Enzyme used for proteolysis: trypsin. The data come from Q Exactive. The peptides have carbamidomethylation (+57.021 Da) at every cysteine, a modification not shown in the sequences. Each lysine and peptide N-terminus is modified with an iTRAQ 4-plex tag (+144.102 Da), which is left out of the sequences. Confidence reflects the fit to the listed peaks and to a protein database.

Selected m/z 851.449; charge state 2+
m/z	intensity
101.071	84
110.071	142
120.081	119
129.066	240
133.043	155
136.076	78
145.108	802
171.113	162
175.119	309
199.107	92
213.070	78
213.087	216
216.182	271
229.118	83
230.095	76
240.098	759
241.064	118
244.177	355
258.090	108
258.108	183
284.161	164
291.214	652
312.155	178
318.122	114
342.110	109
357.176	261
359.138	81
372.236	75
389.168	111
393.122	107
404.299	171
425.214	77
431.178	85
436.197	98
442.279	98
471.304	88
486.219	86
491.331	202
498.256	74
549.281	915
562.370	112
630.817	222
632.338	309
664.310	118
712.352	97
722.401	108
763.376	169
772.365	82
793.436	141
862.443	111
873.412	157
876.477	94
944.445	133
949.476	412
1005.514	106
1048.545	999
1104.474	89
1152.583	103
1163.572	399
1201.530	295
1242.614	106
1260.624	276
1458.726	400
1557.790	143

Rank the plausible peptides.
VPTPN[+0.9840]VSVVDLTCR
Conf.: secure, 99%

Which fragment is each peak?
133.043: immonium C(cam)
145.108: cleaved tag
171.113: internal-PT-CO
175.119: y1
199.107: internal-PT
213.087: internal-PN[+0.9840]
216.182: a1
229.118: internal-DL
244.177: b1
312.155: internal-PN[+0.9840]V
318.122: y2-NH3
436.197: y3
442.279: b3
498.256: internal-PN[+0.9840]VSV
549.281: y4
630.817: y11(2+)
664.310: y5
763.376: y6
862.443: y7
949.476: y8
1048.545: y9
1163.572: y10
1242.614: y11-H2O
1260.624: y11
1458.726: y13

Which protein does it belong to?
Glyceraldehyde-3-phosphate dehydrogenase, testis-specific (Gapdhs, Q64467), residues 339 to 352; number of other genes with the same peptide: 3.

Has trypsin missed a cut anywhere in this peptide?
No missed cleavages.

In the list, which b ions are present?
b1 and b3.

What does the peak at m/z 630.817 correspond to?
The peak at m/z 630.817 belongs to y11(2+), i.e. the last 11 residues (PNVSVVDLTCR), charge 2+.